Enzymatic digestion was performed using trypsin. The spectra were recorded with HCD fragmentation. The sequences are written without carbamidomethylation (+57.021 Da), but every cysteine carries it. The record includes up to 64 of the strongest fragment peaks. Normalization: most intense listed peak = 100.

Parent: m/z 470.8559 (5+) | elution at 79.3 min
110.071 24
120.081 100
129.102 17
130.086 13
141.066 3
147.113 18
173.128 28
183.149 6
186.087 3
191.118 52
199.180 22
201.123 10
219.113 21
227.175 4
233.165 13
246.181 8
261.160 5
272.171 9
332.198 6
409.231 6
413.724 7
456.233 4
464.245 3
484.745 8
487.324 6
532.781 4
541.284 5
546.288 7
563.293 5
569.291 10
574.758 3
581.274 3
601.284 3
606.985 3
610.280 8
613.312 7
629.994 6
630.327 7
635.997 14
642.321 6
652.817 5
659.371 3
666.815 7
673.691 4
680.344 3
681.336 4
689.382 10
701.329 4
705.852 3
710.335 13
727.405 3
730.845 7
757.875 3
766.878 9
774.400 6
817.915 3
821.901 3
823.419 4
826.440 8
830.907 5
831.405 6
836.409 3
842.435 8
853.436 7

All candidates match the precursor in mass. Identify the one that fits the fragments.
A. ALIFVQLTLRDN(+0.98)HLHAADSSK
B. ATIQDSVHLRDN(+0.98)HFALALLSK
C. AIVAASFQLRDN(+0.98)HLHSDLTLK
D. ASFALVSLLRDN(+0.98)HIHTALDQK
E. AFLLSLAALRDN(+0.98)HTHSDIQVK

Choice E, AFLLSLAALRDN(+0.98)HTHSDIQVK. Tally of matched b and y ions: 2 for A, 1 for B, 3 for C, 1 for D and 16 for E.

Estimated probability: 90%
Assigned peaks: 147.113 [y1+]; 246.181 [y2+]; 487.324 [y4+]; 689.382 [y6+]; 826.440 [y7+]; 413.724 [y7++]; 464.245 [y8++]; 532.781 [y9++]; 817.915 [y14++]; 853.436 [y15++]; 569.291 [y15+++]; 606.985 [y16+++]; 635.997 [y17+++]; 673.691 [y18+++]; 219.113 [b2+]; 332.198 [b3+]; 129.102 [y1-H2O+]; 130.086 [y1-NH3+]; 191.118 [a2+]; 173.128 [internal LS-CO]; 199.180 [internal LL-CO]; 201.123 [internal LS]; 227.175 [internal LL]; 233.165 [internal FL-CO]; 261.160 [internal FL]; 110.071 [immonium H]; 120.081 [immonium F]